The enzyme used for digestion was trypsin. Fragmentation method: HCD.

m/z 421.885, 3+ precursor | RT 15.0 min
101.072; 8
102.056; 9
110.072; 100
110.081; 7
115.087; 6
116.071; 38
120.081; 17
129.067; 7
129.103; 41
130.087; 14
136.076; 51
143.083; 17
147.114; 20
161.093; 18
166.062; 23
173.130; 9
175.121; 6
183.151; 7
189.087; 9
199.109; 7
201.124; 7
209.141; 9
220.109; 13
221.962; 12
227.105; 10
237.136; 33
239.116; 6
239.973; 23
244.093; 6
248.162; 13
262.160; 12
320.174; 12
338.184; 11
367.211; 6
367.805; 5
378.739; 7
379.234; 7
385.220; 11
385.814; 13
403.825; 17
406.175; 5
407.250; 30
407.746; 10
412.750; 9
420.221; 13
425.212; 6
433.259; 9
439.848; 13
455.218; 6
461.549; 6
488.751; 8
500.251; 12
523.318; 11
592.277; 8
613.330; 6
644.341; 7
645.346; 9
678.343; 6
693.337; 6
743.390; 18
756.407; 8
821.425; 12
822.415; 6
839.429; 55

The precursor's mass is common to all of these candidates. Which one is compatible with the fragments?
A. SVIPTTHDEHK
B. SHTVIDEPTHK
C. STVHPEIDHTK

Candidate C. Matched fragment ions of the b and y series: 1 for A, 5 for B and 10 for C.

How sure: secure
Assigned peaks: 102.056 is imm(E), 110.072 is imm(H), 116.071 is y2-NH3^2+, 129.103 is y1-H2O, 130.087 is y1-NH3, 147.114 is y1, 161.093 is a2, 189.087 is b2, 248.162 is y2, 320.174 is int TVH-H2O, 338.184 is int TVH, 367.211 is y3-H2O, 385.220 is y3, 420.221 is y7^2+, 425.212 is b4, 455.218 is int PEID, 488.751 is y8^2+, 500.251 is y4, 592.277 is int PEIDH, 613.330 is y5, 821.425 is y7-H2O, 822.415 is y7-NH3, 839.429 is y7